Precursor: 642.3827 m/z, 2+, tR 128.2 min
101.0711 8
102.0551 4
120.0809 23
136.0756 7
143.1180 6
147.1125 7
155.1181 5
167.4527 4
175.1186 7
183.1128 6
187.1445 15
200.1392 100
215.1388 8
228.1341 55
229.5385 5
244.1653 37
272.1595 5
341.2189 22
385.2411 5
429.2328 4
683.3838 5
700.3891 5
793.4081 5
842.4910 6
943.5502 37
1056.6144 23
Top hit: NLITGLLTVDPK, 0.90
PTMs: none; Molecular formula: C58H102N14O18; Monoisotopic mass: 1282.7497 Da; Error: +0.9 ppm; Matched intensity: 78%; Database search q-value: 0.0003
Fragment assignments:
  147.1125 y(1) +K
  244.1653 y(2) +P
  842.4910 y(8)
  943.5502 y(9) +T
  1056.6144 y(10) +I
  228.1341 b(2) +NL
  341.2189 b(3) +I
  200.1392 a(2)
  187.1445 IT-CO internal
  215.1388 IT internal
  272.1595 ITG internal
  385.2411 LITG internal
  429.2328 LTVD internal

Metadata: Species: Caenorhabditis elegans. The sample: material: whole animals, neuronal proteins labelled by TurboID; genotype: pkc-1(nj3) loss of function; pan-neuronal TurboID; time: young adult; extract: streptavidin-enriched proteins, total peptides. Proteolysis: trypsin. Fragmentation was carried out by HCD, with Q Exactive HF as the instrument.